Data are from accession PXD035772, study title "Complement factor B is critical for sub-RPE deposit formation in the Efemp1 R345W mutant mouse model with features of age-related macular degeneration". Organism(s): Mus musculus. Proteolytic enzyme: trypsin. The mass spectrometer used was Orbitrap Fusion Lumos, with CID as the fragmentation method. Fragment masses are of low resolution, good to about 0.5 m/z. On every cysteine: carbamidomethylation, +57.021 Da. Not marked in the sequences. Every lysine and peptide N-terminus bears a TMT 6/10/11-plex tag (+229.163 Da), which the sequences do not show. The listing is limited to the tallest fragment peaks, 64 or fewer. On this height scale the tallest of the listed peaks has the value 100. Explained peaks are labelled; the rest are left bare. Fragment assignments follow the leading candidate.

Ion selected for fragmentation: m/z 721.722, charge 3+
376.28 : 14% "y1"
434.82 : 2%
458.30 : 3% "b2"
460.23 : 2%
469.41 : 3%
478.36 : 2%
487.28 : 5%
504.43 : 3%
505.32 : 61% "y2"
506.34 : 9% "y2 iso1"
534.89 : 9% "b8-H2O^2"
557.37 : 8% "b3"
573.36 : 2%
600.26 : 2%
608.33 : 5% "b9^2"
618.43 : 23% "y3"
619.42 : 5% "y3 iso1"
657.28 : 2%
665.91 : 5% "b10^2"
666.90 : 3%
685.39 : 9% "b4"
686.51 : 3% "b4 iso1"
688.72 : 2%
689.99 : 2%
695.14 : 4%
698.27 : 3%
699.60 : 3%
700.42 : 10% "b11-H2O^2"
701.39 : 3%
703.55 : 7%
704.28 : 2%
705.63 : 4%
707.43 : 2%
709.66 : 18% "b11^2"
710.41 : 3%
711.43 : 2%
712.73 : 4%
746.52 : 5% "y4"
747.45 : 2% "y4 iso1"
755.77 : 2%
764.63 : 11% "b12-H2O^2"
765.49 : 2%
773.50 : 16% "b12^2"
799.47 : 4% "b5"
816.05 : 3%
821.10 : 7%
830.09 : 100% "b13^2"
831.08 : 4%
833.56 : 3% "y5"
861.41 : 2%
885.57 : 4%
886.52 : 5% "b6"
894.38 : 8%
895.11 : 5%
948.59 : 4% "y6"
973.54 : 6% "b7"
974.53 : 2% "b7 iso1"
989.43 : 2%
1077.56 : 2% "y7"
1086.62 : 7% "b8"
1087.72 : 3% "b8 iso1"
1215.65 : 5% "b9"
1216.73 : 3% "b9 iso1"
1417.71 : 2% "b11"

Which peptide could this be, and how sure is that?
DIVQNSSLEDSQIEK [confident]